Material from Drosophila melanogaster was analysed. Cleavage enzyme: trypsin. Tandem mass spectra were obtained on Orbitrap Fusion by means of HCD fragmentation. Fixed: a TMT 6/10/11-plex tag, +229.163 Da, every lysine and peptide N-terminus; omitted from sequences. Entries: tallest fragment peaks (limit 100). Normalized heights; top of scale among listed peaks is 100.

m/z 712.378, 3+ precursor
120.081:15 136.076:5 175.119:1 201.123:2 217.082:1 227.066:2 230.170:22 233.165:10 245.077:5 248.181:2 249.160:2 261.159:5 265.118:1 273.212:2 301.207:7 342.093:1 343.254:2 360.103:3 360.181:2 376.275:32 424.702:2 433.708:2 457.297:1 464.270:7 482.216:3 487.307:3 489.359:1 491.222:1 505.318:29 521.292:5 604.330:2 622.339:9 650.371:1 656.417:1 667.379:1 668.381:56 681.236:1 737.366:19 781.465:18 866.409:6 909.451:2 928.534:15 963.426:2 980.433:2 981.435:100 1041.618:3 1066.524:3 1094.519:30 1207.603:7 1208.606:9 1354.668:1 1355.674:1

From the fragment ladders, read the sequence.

Precursor (3+) at m/z 712.378: neutral mass 2134.112 Da.

For the y series, read from the C-terminus and start from water plus a proton (19.018):
y1 376.275: +357.257 = K(+229.16)
y2 505.318: +129.043 = E
y3 668.381: +163.063 = Y
y4 781.465: +113.084 = L/I
y5 928.534: +147.069 = F
y6 1041.618: +113.084 = L/I
Last y ion to MH+: 1093.50 = a gap, left open

b series, read from the N-terminus, beginning at a proton (1.007):
b1 301.207: +300.200 = A with the terminal +229.16
b2 464.270: +163.063 = Y
b3 521.292: +57.022 = G
b4 622.339: +101.047 = T
b5 737.366: +115.027 = D
b6 866.409: +129.043 = E
b7 981.435: +115.026 = D
b8 1094.519: +113.084 = L/I
b9 1207.603: +113.084 = L/I
b10 1354.668: +147.065 = F

matched_peptide = AYGTDEDIIFIYEK; calculated_mass = 2134.124 Da. These steps cannot tell L from I.

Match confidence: strong
Ions assigned: 376.275 [y_1], 505.318 [y_2], 668.381 [y_3], 781.465 [y_4], 928.534 [y_5], 1041.618 [y_6], 301.207 [b_1], 464.270 [b_2], 521.292 [b_3], 622.339 [b_4], 737.366 [b_5], 866.409 [b_6], 981.435 [b_7], 1094.519 [b_8], 1207.603 [b_9], 1354.668 [b_10], 487.307 [y_2-H2O], 650.371 [y_3-H2O], 909.451 [y_13-NH3^2+], 604.330 [b_4-H2O], 963.426 [b_7-H2O], 273.212 [a_1], 1066.524 [a_8], 217.082 [int. TD], 227.066 [int. DE-H2O], 233.165 [int. IF-CO], 245.077 [int. DE], 261.159 [int. IF], 342.093 [int. DED-H2O], 360.103 [int. DED], 120.081 [imm(F)], 136.076 [imm(Y)], 230.170 [whole tag], 1208.606 [b_9 13C], 1355.674 [b_10 13C]